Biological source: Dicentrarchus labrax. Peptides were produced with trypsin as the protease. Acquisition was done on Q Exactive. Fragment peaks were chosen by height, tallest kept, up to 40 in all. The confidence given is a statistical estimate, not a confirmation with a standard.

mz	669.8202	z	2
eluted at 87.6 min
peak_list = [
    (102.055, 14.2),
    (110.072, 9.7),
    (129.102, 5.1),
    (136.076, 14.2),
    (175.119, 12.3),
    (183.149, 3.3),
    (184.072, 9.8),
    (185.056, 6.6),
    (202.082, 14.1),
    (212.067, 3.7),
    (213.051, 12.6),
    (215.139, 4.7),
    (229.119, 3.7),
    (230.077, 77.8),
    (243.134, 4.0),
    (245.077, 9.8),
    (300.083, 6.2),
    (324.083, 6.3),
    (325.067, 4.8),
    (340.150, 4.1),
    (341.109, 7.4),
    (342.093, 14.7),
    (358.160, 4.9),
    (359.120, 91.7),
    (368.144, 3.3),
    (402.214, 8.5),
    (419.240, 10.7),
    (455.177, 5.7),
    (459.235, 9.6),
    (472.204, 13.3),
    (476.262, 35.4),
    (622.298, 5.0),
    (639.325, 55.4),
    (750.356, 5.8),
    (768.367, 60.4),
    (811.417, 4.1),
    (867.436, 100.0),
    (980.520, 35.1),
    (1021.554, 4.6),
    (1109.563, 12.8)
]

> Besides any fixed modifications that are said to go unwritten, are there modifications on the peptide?
No modification to report.

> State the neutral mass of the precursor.
1337.626 Da; that is (m/z − 1.00728) times 2.

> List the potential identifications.
#1 NDEIVEYGPFR (prob. 0.99)

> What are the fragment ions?
E immonium	102.06
Y immonium	136.08
y1	175.12
a2	202.08
b2-H2O	212.07
b2-NH3	213.05
int EI-CO	215.14
int VE	229.12
b2	230.08
int EI	243.13
int DE	245.08
int DEI-H2O	340.15
b3-H2O	341.11
b3-NH3	342.09
int DEI	358.16
b3	359.12
y3-NH3	402.21
y3	419.24
b4-NH3	455.18
y4-NH3	459.24
b4	472.20
y4	476.26
y5-NH3	622.30
y5	639.33
y6-H2O	750.36
y6	768.37
y7	867.44
y8	980.52
y9	1109.56

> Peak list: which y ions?
y1, y3, y4, y5, y6, y7, y8 and y9.

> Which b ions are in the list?
b2, b3 and b4.

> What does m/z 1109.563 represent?
The signal at m/z 1109.563 is annotated y9: the last 9 residues (EIVEYGPFR), charge 1+.